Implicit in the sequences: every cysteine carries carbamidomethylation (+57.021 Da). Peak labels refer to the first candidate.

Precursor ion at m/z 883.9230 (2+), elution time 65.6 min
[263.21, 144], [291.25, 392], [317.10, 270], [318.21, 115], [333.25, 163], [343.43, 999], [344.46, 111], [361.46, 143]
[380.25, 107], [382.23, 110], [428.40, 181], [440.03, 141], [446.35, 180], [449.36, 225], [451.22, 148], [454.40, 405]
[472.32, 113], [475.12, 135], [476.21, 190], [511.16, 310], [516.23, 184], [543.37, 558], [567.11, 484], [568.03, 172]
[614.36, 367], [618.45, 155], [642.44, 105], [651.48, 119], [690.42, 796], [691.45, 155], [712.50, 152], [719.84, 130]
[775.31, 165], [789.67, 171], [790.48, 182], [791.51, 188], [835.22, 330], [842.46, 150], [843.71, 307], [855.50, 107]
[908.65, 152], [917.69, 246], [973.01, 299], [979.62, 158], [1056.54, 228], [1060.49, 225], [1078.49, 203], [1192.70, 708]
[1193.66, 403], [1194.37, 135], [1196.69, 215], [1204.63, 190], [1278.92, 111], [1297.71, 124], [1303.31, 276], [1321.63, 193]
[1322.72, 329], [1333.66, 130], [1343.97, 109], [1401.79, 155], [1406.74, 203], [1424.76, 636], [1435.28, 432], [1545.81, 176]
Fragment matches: y3 (343.43); y6 (690.42); y10 (1192.70); b12 (1424.76); y5 (543.37); y4-H2O (454.40); y10 M+1 (1193.66); b6-H2O (614.36); y8 (917.69); b9-NH3 (1060.49); a10 (1196.69); b12-H2O (1406.74); y11 (1321.63); b4-H2O (428.40); b4 (446.35); y13-NH3 (1545.81); y7 (789.67); b3 (333.25); y6 M+1 (691.45); y4 (472.32)
Leading candidate: M[Oxidation]GQLEGW[Dioxidation]QVFAEPKV
Estimated confidence: 0.90
Theoretical neutral mass: 1765.8345 Da | Precursor mass error: -1.7 ppm | Explained intensity: 45% | Protein's organism: Sus scrofa

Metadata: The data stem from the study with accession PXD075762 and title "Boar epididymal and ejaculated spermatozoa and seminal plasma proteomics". Species: Sus scrofa domesticus. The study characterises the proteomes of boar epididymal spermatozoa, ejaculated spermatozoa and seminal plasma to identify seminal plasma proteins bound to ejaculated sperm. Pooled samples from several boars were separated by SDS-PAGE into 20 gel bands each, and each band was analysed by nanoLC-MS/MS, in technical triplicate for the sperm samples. The sample: strain: Pietrain; material: ejaculated spermatozoa; health: mature fertile; fraction: gel band 18; extract: SDS extraction, SDS-PAGE in-gel tryptic digest. Proteins were subjected to digestion with trypsin. Acquired on LTQ Orbitrap Velos with CID. Expect fragment mass errors of up to 0.5 m/z.